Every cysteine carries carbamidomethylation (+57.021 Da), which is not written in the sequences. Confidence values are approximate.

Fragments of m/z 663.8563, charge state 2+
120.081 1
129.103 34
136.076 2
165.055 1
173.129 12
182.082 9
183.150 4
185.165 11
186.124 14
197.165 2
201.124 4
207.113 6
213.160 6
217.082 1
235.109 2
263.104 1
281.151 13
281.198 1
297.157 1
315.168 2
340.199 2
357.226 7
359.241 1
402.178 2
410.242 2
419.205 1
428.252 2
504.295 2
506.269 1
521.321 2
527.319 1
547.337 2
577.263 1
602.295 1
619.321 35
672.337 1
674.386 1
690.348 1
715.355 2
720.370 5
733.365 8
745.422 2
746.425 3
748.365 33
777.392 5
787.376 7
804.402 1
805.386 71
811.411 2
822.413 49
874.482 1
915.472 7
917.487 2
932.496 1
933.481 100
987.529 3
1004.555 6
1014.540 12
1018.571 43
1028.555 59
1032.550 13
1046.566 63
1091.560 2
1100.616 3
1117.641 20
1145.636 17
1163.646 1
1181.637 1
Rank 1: SIRFDEGKIVY
Match probability: 99%
Theoretical neutral mass: 1325.6980 Da; Precursor mass error: +0.1 ppm; Matched intensity: 76%; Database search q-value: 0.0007; Organism: Caenorhabditis elegans; Precursor neutral mass: 1325.698 Da; Residues the ladder does not order: S1-I2
What each peak is:
  120.081 immonium F
  136.076 immonium Y
  173.129 a2
  182.082 y1
  185.165 internal IV-CO
  186.124 internal GK
  201.124 b2
  213.160 internal IV
  235.109 internal FD-CO
  263.104 internal FD
  281.151 y2
  297.157 internal EGK-H2O
  315.168 internal EGK
  340.199 b3-NH3
  357.226 b3
  419.205 internal RFD
  428.252 internal EGKI
  504.295 b4
  602.295 b5-NH3
  619.321 b5
  720.370 a6
  748.365 b6
  777.392 a7
  787.376 b7-H2O
  805.386 b7
  915.472 b8-H2O
  933.481 b8
  1018.571 a9
  1028.555 b9-H2O
  1046.566 b9
  1117.641 a10
  1145.636 b10

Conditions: Material from Caenorhabditis elegans was analysed. The study asks whether the disordered C-terminal domain of the synaptonemal complex protein SYP-4 carries phosphorylation sites that regulate meiotic crossovers in C. elegans. HA-tagged SYP-4 was immunoprecipitated from meiotic nuclei of synchronised young adults (three biological replicates; two trypsin-digested, one chymotrypsin-digested) and analysed for phosphosites. There are no treatment or genotype comparisons. Sample details: strain: syp-4::ha(ie29); gfp::cosa-1(meIs8); genotype: HA-tagged SYP-4, GFP-tagged COSA-1; material: meiotic nuclei from germline; time: young adult (48 hours after L1); medium: peptone-enriched nematode growth medium with E. coli OP50; treatment: bait: anti-HA antibody (SYP-4::HA); extract: anti-HA immunoprecipitation, in-gel digestion. Protein cleavage by chymotrypsin.